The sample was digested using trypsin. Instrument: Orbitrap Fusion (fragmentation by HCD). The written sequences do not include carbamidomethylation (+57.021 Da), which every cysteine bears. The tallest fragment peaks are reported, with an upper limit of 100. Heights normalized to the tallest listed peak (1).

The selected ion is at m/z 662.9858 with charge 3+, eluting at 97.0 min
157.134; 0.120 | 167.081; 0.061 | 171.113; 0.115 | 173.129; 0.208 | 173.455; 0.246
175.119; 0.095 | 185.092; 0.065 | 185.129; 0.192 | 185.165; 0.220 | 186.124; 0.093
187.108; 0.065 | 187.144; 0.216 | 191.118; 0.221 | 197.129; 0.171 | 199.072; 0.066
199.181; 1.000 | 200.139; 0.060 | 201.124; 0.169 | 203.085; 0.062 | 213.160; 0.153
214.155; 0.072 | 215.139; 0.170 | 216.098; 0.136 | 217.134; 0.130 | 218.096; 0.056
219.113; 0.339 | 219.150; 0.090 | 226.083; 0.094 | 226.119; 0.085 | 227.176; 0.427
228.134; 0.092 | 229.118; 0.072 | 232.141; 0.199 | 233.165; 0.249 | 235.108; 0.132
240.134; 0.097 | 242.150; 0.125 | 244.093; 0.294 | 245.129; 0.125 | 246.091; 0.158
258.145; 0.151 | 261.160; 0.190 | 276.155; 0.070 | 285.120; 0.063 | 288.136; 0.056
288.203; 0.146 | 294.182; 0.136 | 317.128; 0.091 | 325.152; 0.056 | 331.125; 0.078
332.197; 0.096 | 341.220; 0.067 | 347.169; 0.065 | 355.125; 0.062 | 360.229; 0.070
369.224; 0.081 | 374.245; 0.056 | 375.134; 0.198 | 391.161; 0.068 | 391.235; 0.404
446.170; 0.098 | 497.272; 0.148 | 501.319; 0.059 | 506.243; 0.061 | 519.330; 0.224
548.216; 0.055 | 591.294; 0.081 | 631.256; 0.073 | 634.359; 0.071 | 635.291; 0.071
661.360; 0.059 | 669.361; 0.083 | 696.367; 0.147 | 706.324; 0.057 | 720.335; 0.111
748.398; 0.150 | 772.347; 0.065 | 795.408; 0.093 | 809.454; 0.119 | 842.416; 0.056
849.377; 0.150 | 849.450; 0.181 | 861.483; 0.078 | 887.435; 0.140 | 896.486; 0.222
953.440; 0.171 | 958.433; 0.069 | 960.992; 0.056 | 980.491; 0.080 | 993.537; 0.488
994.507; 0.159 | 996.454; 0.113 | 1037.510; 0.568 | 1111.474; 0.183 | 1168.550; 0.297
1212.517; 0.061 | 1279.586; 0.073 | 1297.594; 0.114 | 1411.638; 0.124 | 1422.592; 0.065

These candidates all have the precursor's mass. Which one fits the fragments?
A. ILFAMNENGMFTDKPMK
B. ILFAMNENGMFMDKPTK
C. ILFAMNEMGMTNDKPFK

ILFAMNEMGMTNDKPFK, option C.

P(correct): 99%
Fragment ions:
  199.181 a2
  227.176 b2
  294.182 y2
  317.128 internal AMN
  331.125 internal TND
  332.197 internal LFA
  374.245 b3
  375.134 internal MNE
  391.235 y3
  446.170 internal AMNE
  501.319 y4-18
  519.330 y4
  634.359 y5
  706.324 y12(2+)
  748.398 y6
  849.450 y7
  980.491 y8
  1037.510 y9
  1168.550 y10
  1279.586 y11-18
  1297.594 y11
  1411.638 y12